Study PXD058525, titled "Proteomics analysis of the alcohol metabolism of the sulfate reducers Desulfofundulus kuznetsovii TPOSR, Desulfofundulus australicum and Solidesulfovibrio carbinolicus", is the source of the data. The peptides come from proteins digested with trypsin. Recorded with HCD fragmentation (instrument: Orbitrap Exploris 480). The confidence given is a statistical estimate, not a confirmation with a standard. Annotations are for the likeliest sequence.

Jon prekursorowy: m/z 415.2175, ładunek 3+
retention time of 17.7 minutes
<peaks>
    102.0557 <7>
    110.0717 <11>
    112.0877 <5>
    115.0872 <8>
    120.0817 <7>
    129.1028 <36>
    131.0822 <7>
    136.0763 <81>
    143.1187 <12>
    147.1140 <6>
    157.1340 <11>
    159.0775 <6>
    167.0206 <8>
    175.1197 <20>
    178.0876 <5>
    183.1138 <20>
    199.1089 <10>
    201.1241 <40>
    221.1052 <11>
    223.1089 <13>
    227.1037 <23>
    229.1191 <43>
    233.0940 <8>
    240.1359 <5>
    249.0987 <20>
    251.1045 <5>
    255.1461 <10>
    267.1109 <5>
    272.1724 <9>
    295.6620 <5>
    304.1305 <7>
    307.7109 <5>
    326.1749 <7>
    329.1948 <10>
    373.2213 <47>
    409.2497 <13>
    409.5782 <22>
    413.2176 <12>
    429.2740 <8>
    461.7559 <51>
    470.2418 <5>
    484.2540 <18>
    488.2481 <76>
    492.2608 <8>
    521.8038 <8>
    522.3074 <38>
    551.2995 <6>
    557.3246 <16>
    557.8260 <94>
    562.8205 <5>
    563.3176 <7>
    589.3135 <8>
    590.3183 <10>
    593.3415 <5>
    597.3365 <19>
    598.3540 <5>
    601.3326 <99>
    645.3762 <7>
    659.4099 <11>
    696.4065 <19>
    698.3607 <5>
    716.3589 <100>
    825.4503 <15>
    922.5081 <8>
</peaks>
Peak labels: 147.1140 y1, 413.2176 y3, 484.2540 y4, 597.3365 y5, 696.4065 y6, 825.4503 y7, 922.5081 y8, 461.7559 y8++, 251.1045 b2, 129.1028 y1-H2O, 233.0940 b2-H2O, 304.1305 b3-H2O, 223.1089 a2, 326.1749 int(PEV), 102.0557 immonium E, 110.0717 immonium H, 136.0763 immonium Y
Candidate peptides:
1) YSAPEVLAHEK (99%)
Precursor error: +5.0 ppm | Intensity explained: 26% | Backbone bonds with an ion: 8 of 10 | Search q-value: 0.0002 | Protein: ATPase (C3Y92_05965, A0A4P6HI36) | Location: 939-949